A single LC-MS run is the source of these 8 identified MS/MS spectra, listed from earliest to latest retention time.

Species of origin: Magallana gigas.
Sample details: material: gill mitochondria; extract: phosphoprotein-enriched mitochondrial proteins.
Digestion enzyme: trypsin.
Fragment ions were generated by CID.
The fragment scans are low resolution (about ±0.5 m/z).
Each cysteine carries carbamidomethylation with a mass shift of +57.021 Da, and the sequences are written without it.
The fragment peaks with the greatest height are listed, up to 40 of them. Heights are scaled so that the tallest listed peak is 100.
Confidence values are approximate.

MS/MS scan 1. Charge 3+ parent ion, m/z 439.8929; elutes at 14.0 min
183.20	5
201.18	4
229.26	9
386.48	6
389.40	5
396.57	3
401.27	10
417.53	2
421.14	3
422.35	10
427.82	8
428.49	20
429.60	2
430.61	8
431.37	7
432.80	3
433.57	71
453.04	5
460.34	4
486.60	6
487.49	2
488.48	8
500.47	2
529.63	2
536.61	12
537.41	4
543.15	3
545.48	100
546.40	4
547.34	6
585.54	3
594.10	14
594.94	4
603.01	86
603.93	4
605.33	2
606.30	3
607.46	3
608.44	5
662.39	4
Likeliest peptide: LDNANKDSAIEK
Conf.: 0.99
Competing matches: none
Mods: none | Elemental formula: C54H92N16O22 | Intensity explained: 55% | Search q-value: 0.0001 | Observed mass: 1316.657 Da
Peak assignments: 201.18 [a2] | 229.26 [b2] | 389.40 [y3] | 453.04 [y8++] | 460.34 [y4] | 488.48 [y9++] | 536.61 [y10-H2O++] | 545.48 [y10++] | 547.34 [y5] | 594.10 [y11-H2O++] | 603.01 [y11++] | 662.39 [y6]

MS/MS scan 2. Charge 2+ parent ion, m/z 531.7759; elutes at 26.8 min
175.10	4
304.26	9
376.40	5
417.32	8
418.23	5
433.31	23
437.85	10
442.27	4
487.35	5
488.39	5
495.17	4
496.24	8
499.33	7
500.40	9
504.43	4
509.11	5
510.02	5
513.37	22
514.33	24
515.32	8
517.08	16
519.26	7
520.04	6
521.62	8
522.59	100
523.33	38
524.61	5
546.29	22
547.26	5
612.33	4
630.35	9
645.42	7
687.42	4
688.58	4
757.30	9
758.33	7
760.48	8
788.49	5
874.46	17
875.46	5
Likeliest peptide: STNDVLGTQK
Conf.: 0.99
Competing matches: none
Mods: none | Elemental formula: C43H75N13O18 | Intensity explained: 51% | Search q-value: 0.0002 | Observed mass: 1061.537 Da
Peak assignments: 418.23 [b4] | 433.31 [y4] | 437.85 [y8++] | 488.39 [y9++] | 499.33 [b5-H2O] | 522.59 [precursor-H2O++] | 546.29 [y5] | 547.26 [y5 isotope] | 612.33 [b6-H2O] | 630.35 [b6] | 645.42 [y6] | 687.42 [b7] | 760.48 [y7] | 788.49 [b8] | 874.46 [y8] | 875.46 [y8 isotope]

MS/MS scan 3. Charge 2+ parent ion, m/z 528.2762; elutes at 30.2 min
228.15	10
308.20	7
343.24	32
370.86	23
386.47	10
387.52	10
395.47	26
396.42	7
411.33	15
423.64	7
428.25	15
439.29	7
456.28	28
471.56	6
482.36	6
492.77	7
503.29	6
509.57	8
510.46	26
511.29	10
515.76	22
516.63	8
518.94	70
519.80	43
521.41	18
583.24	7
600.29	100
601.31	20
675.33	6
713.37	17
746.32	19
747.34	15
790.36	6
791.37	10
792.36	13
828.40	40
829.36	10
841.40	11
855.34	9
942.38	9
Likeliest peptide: INDLPNAGNK
Conf.: 0.99
Competing matches: none
Mods: none | Elemental formula: C44H74N14O16 | Intensity explained: 52% | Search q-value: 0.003 | Observed mass: 1054.538 Da
Peak assignments: 228.15 [b2] | 343.24 [b3] | 428.25 [a4] | 439.29 [b4-NH3] | 456.28 [b4] | 503.29 [y5] | 518.94 [precursor-H2O++] | 583.24 [y6-NH3] | 600.29 [y6] | 601.31 [y6 isotope] | 713.37 [y7] | 828.40 [y8] | 829.36 [y8 isotope] | 942.38 [y9]

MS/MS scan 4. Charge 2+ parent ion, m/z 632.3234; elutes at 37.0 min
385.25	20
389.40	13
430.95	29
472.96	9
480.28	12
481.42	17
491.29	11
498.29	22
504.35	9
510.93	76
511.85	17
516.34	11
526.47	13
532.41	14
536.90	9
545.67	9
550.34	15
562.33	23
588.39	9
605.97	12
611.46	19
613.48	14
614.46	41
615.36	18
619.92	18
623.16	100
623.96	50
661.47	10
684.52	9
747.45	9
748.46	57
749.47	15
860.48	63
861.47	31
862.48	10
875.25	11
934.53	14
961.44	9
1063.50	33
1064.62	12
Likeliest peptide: TVESVSVAEGTGK
Conf.: 0.99
Competing matches: none
Mods: none | Elemental formula: C52H90N14O22 | Intensity explained: 37% | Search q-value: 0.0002 | Observed mass: 1262.632 Da
Peak assignments: 491.29 [y5] | 498.29 [b5-H2O] | 516.34 [b5] | 532.41 [y11++] | 562.33 [y6] | 623.16 [precursor-H2O++] | 661.47 [y7] | 684.52 [b7-H2O] | 748.46 [y8] | 749.47 [y8 isotope] | 934.53 [y10] | 1063.50 [y11] | 1064.62 [y11 isotope]

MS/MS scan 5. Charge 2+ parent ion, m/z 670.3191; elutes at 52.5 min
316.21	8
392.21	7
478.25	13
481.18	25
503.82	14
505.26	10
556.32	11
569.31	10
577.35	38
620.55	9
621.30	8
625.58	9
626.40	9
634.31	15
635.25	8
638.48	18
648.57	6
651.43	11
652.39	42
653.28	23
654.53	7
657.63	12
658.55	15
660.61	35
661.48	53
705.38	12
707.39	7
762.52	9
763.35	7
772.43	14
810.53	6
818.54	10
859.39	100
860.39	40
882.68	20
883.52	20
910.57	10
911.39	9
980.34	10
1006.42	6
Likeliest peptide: VSFM[Oxidation]PGQVSESR
Conf.: 0.99
Competing matches: none
Mods: oxidation on M4 | Elemental formula: C56H90N16O20S | Intensity explained: 47% | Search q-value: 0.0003 | Observed mass: 1338.624 Da
Peak assignments: 316.21 [b3-H2O] | 478.25 [y4] | 481.18 [b4] | 503.82 [y9++] | 577.35 [y5] | 661.48 [precursor-H2O++] | 705.38 [y6] | 762.52 [y7] | 763.35 [b7] | 859.39 [y8] | 860.39 [y8 isotope] | 1006.42 [y9]

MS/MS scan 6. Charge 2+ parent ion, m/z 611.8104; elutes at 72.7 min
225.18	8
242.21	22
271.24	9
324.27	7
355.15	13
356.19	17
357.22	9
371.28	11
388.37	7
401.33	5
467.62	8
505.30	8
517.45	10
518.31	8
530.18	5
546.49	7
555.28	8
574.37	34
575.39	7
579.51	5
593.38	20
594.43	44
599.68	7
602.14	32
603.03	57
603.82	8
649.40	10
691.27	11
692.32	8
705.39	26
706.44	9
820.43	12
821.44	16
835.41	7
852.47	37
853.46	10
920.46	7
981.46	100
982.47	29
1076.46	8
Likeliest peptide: LQEFMGEIQK
Conf.: 0.99
Competing matches: none
Mods: none | Elemental formula: C54H87N13O17S | Intensity explained: 61% | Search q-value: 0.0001 | Observed mass: 1221.606 Da
Peak assignments: 225.18 [b2-NH3] | 242.21 [b2] | 371.28 [b3] | 388.37 [y3] | 517.45 [y4] | 518.31 [b4] | 546.49 [y9-H2O++] | 555.28 [y9++] | 574.37 [y5] | 575.39 [y5 isotope] | 603.03 [precursor-H2O++] | 649.40 [b5] | 705.39 [y6] | 852.47 [y7] | 853.46 [y7 isotope] | 920.46 [a8] | 981.46 [y8] | 982.47 [y8 isotope] | 1076.46 [b9]

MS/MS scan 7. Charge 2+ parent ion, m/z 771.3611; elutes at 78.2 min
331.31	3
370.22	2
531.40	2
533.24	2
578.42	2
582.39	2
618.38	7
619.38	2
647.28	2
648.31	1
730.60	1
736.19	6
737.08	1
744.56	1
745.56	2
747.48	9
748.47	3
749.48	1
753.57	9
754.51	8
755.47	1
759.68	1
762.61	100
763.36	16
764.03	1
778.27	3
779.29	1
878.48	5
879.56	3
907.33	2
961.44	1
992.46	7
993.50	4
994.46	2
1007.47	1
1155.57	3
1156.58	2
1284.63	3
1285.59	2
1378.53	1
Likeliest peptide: QEEYNMESSIALK
Conf.: 0.99
Competing matches: none
Mods: none | Elemental formula: C65H104N16O25S | Intensity explained: 71% | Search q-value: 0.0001 | Observed mass: 1540.708 Da
Peak assignments: 331.31 [y3] | 531.40 [y5] | 533.24 [b4-NH3] | 618.38 [y6] | 619.38 [y6 isotope] | 647.28 [b5-NH3] | 747.48 [y7] | 748.47 [y7 isotope] | 762.61 [precursor-H2O++] | 778.27 [b6-NH3] | 779.29 [b6-NH3 isotope] | 878.48 [y8] | 879.56 [y8 isotope] | 907.33 [b7-NH3] | 992.46 [y9] | 1155.57 [y10] | 1156.58 [y10 isotope] | 1284.63 [y11] | 1285.59 [y11 isotope]

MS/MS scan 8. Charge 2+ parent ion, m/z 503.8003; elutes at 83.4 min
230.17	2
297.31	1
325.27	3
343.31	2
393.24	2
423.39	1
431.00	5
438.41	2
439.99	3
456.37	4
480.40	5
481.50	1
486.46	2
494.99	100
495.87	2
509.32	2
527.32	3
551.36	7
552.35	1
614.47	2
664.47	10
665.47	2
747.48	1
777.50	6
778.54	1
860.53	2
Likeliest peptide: AGTILAGYLK
Conf.: 0.99
Competing matches: none
Mods: none | Elemental formula: C47H79N11O13 | Intensity explained: 89% | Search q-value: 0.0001 | Observed mass: 1005.586 Da
Peak assignments: 230.17 [b3] | 325.27 [b4-H2O] | 438.41 [b5-H2O] | 439.99 [y8++] | 456.37 [b5] | 480.40 [y4] | 481.50 [y4 isotope] | 494.99 [precursor-H2O++] | 509.32 [b6-H2O] | 527.32 [b6] | 551.36 [y5] | 552.35 [y5 isotope] | 664.47 [y6] | 665.47 [y6 isotope] | 747.48 [b8] | 777.50 [y7] | 778.54 [y7 isotope]